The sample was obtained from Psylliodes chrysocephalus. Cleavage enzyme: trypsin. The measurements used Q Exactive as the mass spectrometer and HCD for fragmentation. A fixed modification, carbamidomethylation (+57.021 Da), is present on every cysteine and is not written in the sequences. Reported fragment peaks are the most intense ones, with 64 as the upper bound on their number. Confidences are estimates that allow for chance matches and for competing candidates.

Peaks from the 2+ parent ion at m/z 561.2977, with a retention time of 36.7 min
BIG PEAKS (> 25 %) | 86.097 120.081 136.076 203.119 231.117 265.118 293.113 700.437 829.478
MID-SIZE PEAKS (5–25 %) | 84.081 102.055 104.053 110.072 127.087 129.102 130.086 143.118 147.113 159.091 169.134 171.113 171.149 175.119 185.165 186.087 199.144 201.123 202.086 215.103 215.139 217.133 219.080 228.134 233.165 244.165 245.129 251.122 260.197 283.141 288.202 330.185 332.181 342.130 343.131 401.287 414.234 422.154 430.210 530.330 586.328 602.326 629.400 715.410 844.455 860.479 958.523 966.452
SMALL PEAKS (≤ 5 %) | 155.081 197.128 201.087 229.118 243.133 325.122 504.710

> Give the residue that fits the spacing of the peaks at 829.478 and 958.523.
The residue matching the gap of 129.045 is glutamate (E), residue mass 129.043.

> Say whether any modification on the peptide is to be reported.
None.

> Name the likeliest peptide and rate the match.
YEEAVELIR
Estimated confidence: almost certain

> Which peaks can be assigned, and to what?
- 175.119: y1 +R
- 288.202: y2 +I
- 401.287: y3 +L
- 530.330: y4 +E
- 629.400: y5 +V
- 700.437: y6 +A
- 829.478: y7 +E
- 958.523: y8 +E
- 293.113: b2 +YE
- 422.154: b3 +E
- 265.118: a2
- 143.118: int AV-CO
- 171.113: int AV
- 201.087: int EA
- 201.123: int VE-CO
- 215.139: int EL-CO
- 229.118: int VE
- 243.133: int EL
- 86.097: immonium L/I
- 102.055: immonium E
- 136.076: immonium Y

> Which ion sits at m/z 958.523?
At m/z 958.523: y8, corresponding to the last 8 residues (EEAVELIR), charge 1+.

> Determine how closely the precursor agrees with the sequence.
Since the calculated m/z is 561.2955, the error works out to +3.9 ppm.